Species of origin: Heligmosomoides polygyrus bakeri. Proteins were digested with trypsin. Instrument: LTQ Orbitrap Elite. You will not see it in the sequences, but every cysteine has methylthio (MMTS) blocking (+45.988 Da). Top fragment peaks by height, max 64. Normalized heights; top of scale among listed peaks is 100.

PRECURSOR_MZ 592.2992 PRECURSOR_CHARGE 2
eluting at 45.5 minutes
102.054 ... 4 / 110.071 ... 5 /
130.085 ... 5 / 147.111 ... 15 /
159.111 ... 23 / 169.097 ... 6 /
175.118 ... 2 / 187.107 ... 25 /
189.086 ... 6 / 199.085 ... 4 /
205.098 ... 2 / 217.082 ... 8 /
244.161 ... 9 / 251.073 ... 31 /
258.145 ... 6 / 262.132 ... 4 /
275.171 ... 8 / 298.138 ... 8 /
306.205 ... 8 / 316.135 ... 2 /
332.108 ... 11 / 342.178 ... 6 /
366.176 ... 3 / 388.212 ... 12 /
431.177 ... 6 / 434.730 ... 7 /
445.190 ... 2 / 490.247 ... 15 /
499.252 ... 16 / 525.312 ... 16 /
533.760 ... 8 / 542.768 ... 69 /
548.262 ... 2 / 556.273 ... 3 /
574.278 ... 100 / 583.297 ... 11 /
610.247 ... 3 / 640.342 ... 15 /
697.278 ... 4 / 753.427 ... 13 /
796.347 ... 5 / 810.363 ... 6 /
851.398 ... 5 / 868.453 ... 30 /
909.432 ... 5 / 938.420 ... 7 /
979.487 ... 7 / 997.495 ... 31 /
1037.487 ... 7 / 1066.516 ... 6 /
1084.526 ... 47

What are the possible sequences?
VSEDLDHLQK
Posterior probability: 99%

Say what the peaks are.
y9²⁺ (542.768); y9 (1084.526); y8 (997.495); y7 (868.453); b2 (187.107); a2 (159.111); y4 (525.312); y8²⁺ (499.252); y5 (640.342); y1 (147.111); y8-H2O²⁺ (490.247); y6 (753.427); SED internal (332.108); precursor-H2O²⁺ (583.297); b3-H2O (298.138); y9-H2O²⁺ (533.760); SE internal (217.082); y2 (275.171); y7²⁺ (434.730); b9 (1037.487); y8-H2O (979.487); y2-NH3 (258.145); SE-CO internal (189.086); y9-H2O (1066.516); b2-H2O (169.097); b4 (431.177); b8 (909.432); y1-NH3 (130.085); b7 (796.347); imm(H) (110.071); imm(E) (102.054); LDH internal (366.176); SEDL internal (445.190)

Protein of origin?
4-hydroxyphenylpyruvate dioxygenase (HPBE_LOCUS8849, A0A183FN18), residues 295 to 304.

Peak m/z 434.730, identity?
The ion y7²⁺ accounts for m/z 434.730: the last 7 residues (DLDHLQK), charge 2+.

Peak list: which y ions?
y1, y2, y4, y5, y6, y7, y8 and y9.

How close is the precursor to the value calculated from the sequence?
Using the theoretical m/z of 592.3013, one obtains an error of -3.6 ppm.